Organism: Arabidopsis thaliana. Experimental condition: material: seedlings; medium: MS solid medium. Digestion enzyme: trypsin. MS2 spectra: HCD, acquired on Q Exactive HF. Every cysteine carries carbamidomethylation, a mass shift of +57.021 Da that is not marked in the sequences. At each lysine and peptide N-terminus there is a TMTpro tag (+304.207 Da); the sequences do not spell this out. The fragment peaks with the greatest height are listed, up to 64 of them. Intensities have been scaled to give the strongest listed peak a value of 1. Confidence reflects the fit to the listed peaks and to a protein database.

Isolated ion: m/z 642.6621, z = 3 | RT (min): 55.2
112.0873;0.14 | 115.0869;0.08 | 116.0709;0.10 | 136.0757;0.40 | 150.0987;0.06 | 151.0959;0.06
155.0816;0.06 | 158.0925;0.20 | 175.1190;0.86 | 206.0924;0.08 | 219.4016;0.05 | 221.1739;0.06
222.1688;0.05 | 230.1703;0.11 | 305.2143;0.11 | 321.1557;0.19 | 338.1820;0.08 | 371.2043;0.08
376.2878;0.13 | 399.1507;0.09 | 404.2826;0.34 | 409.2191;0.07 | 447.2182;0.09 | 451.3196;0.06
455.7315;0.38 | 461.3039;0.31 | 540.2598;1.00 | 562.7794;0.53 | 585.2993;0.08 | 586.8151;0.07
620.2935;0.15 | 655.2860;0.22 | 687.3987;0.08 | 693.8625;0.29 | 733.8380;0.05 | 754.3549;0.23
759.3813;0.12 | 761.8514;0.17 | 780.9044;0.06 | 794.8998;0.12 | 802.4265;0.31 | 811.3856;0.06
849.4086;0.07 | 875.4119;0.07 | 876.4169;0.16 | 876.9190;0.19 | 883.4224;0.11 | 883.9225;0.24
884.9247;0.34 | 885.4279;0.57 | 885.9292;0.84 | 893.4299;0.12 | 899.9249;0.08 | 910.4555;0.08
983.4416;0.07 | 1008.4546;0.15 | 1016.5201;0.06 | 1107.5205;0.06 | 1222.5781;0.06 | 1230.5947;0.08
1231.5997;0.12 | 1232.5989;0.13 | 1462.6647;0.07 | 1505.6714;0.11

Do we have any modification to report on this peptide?
No.

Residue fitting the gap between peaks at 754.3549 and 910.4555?
Between the peaks lies a gap of 156.1006, matching arginine (R), for which the residue mass is 156.1011.

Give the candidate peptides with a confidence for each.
{"VGPEDVDRVDMAYR": "99%"}

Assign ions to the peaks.
imm(R-17) at 112.09; imm(Y) at 136.08; internal-GP at 155.08; y1-17 at 158.09; y1 at 175.12; intact tag at 305.21; y2-17 at 321.16; y2 at 338.18; internal-VDR at 371.20; a1 at 376.29; internal-GPED at 399.15; b1 at 404.28; y3 at 409.22; y7-17^2 at 447.22; y7^2 at 455.73; b2 at 461.30; y4 at 540.26; y9^2 at 562.78; b8^2 at 586.82; y10^2 at 620.29; y5 at 655.29; b4 at 687.40; b10^2 at 693.86; y6 at 754.35; b11^2 at 759.38; y13^2 at 761.85; b12^2 at 794.90; b5 at 802.43; y7-17 at 893.43; y7 at 910.46; y8-17 at 1008.45; b7 at 1016.52; y9-17 at 1107.52; y13-17 at 1505.67

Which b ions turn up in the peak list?
b1, b2, b4, b5, b7, b8, b10, b11 and b12.

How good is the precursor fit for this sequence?
The mass error is +0.4 ppm, as the calculated m/z is 642.6619.

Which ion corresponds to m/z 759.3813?
Ion b11^2 is the peak at m/z 759.3813: the first 11 residues (VGPEDVDRVDM), charge 2+.